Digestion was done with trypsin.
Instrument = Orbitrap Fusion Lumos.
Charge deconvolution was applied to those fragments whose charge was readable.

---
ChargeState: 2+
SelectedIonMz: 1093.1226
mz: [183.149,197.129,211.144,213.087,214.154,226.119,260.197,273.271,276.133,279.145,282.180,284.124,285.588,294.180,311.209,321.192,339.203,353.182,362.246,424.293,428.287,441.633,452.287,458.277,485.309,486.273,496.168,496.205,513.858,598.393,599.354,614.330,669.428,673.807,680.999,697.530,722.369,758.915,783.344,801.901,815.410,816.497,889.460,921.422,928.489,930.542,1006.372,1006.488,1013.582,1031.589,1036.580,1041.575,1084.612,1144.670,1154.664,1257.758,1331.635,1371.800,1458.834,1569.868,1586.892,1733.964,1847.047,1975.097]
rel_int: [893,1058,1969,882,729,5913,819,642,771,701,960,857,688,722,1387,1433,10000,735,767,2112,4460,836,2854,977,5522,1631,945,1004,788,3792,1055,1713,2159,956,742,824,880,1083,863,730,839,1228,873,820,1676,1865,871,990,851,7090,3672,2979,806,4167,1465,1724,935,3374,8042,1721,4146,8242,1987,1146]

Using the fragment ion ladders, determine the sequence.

Charge 2+ and m/z 1093.1226 put the neutral mass of the precursor at 2184.231 Da.

The y series goes from the C-terminus, and its starting value is water plus a proton (19.018):
y2 260.197: +241.179 = perhaps K + L/I (order unknown)
y4 428.287: +168.090 = perhaps A + P (order unknown)
y5 485.309: +57.022 = G
y6 598.393: +113.084 = L/I
y7 669.428: +71.035 = A
y8 816.497: +147.069 = F
y9 930.542: +114.045 = N
y10 1031.589: +101.047 = T
y11 1144.670: +113.081 = L/I
y12 1257.758: +113.088 = L/I
y13 1371.800: +114.042 = N
y14 1458.834: +87.034 = S
y15 1586.892: +128.058 = Q
y16 1733.964: +147.072 = F
y17 1847.047: +113.083 = L/I
y18 1975.097: +128.050 = Q
Gap from the last y ion to MH+: 210.14 = perhaps L/I + P (order unknown)

b series, reading in from the N-terminus, initial value a proton (1.007):
b2 211.144: +210.137 = perhaps L/I + P (order unknown)
b3 339.203: +128.059 = Q
b4 452.287: +113.084 = L/I
b5 599.354: +147.067 = F
b? 928.489: +329.135 = a stretch that the mass alone does not identify
b? 1041.575: +113.086 = L/I
b? 1154.664: +113.089 = L/I

What the steps support is [210.137 Da]QLFQSNLLTNFALG[168.090 Da][241.179 Da]; they leave the rest open. L stands for leucine or isoleucine, which have the same mass.

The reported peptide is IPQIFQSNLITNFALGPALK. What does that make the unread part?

IP accounts for the 210.137 gap (calc. 210.137).
PA accounts for the 168.090 gap (calc. 168.090).
LK accounts for the 241.179 gap (calc. 241.179).
Whole peptide: calculated 2184.231 Da, measured 2184.231.

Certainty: 99%
Assignments:
mz,ion
339.203,b3
1733.964,y16
1458.834,y14
1031.589,y10
226.119,int(PQ)
485.309,y5
428.287,y4
1144.670,y11
1586.892,y15
598.393,y6
1036.580,y19^2
1371.800,y13
1041.575,b9
452.287,b4
669.428,y7
424.293,a4
1847.047,y17
211.144,b2
930.542,y9
1257.758,y12
614.330,int(PQIFQ)
928.489,b8
486.273,int(PQIF)
1154.664,b10
321.192,b3-18
311.209,a3
816.497,y8
1975.097,y18
599.354,b5
282.180,int(PAL)
183.149,a2
1013.582,y10-18
260.197,y2
1084.612,p-17^2
276.133,int(FQ)